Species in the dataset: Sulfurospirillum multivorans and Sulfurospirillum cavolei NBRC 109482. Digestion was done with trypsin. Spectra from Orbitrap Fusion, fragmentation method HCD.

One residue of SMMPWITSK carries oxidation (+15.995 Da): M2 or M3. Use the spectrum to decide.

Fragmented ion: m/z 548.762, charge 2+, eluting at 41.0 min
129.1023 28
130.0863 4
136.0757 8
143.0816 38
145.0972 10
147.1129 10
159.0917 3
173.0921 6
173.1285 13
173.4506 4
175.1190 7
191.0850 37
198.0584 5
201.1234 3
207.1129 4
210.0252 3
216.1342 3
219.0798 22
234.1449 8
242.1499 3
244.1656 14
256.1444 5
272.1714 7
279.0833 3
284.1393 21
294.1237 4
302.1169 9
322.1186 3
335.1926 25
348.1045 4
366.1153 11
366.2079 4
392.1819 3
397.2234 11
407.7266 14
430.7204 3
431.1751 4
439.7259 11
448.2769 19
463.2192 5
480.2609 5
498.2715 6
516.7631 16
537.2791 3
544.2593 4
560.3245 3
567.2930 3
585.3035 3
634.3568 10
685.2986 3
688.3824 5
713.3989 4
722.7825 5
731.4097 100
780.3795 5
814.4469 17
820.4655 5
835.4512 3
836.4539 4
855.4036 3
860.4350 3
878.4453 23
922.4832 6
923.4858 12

Site = M3; peptide = SMM(ox)PWITSK. Ion evidence (b2+ at 219.0798, y7++ at 439.7259 and y7+ at 878.4453) fits M3, not M2.

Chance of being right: 99%
What each peak is: y1-H2O+ 129.1023, y1-NH3+ 130.0863, y1+ 147.1129, immonium W 159.0917, a2+ 191.0850, y2-H2O+ 216.1342, b2+ 219.0798, y2+ 234.1449, int PW-CO 256.1444, int MM(ox) 279.0833, int PW 284.1393, b3-CH4SO+ 302.1169, y3+ 335.1926, b3-H2O+ 348.1045, b3+ 366.1153, y6++ 366.2079, int PWI 397.2234, y7-CH4SO++ 407.7266, y7-H2O++ 430.7204, int M(ox)PW 431.1751, y7++ 439.7259, y4+ 448.2769, int PWIT 498.2715, parent-CH4SO++ 516.7631, int M(ox)PWI 544.2593, int PWITS 585.3035, y5+ 634.3568, y6-H2O+ 713.3989, y6+ 731.4097, y7-CH4SO+ 814.4469, y7-H2O+ 860.4350, y7+ 878.4453